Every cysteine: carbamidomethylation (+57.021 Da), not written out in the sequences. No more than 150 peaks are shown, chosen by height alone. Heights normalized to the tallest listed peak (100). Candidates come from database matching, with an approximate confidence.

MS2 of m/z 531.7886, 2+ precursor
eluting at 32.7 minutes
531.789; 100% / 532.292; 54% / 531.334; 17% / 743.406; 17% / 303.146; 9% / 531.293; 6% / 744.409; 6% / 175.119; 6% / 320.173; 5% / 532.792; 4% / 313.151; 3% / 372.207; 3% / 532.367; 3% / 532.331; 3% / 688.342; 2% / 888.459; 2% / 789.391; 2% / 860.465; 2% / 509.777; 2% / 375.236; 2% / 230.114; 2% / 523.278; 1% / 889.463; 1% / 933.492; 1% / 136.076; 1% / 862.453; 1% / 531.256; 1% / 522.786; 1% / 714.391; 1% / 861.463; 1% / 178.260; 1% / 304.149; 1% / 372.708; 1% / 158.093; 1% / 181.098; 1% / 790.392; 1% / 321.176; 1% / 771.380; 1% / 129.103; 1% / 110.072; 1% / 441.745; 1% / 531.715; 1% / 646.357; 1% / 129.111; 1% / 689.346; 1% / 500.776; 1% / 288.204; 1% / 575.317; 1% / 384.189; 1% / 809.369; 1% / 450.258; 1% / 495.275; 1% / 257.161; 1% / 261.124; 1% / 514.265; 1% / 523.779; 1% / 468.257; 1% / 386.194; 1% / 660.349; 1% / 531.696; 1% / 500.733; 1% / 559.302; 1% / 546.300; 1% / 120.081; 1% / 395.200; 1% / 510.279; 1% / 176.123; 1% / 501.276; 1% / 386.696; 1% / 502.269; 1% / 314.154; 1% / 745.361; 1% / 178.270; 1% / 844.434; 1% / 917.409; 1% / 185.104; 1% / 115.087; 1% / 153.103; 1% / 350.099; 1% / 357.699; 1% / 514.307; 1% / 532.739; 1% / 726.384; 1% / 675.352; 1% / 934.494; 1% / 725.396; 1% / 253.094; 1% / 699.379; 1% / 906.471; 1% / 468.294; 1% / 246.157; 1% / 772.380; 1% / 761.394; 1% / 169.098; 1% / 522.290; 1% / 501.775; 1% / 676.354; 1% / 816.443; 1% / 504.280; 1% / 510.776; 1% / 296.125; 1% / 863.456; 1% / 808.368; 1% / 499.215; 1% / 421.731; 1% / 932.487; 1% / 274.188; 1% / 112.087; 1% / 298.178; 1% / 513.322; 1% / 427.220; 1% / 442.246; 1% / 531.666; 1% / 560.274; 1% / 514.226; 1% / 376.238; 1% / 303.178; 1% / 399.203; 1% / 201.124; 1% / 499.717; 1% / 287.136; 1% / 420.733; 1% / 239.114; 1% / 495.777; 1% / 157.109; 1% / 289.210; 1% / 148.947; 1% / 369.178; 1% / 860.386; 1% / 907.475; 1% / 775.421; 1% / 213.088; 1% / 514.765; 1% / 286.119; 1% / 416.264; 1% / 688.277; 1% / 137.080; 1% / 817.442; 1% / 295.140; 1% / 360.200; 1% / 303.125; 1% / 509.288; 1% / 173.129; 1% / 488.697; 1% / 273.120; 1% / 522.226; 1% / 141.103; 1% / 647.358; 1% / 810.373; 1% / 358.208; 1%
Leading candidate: YRPAAETVR [very high, 99%]
Modified residues: none
Formula: C46H75N15O14
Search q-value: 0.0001
Source protein: Glycoside hydrolase protein (lyc, Q2K6A0)
Position in protein: 156-164
Taxon: Rhizobium etli
Precursor neutral mass: 1061.563 Da
Fragment assignments:
ion	m/z
R-NH3 immonium	112.087
Y immonium	136.076
Y immonium isotope	137.080
PA-CO internal	141.103
y1-H2O	157.109
y1-NH3	158.093
PA internal	169.098
TV-CO internal	173.129
y1	175.119
y1 isotope	176.123
TV internal	201.124
y2-NH3	257.161
y2	274.188
b2-NH3	303.146
b2-NH3 isotope	304.149
b2	320.173
b2 isotope	321.176
y3-NH3	358.208
PAAE internal	369.178
y7++	372.207
y7++ isotope	372.708
y3	375.236
y3 isotope	376.238
b7-H2O++	386.194
b7-H2O++ isotope	386.696
b7++	395.200
y8-NH3++	441.745
y8-NH3++ isotope	442.246
y8++	450.258
y4	504.280
p-H2O++	522.786
p-NH3++	523.278
p-NH3++ isotope	523.779
p++	531.789
p++ isotope	532.292
b5	559.302
y5	575.317
y6	646.357
y6 isotope	647.358
a6	660.349
b6	688.342
b6 isotope	689.346
y7-H2O	725.396
y7-NH3	726.384
y7	743.406
y7 isotope	744.409
a7	761.394
b7-H2O	771.380
b7-H2O isotope	772.380
b7	789.391
b7 isotope	790.392
a8	860.465
a8 isotope	861.463
b8	888.459
b8 isotope	889.463
Looks chimeric with: FGDGQAEGGAR, charge 2, m/z 532.74; its peaks: y2 246.157, y3 303.178, y4 360.200, y8 745.361, y9 860.386, y10 917.409

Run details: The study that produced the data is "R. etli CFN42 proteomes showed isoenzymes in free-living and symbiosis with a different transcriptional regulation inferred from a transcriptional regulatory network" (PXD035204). The sample comes from Rhizobium etli CFN 42. Sample conditions: strain: CFN42; material: free-living cells; setting: free-living culture; time: 6 h growth; medium: minimal medium with ammonium chloride and succinate. The peptides result from digestion with trypsin. Setup: LTQ, HCD.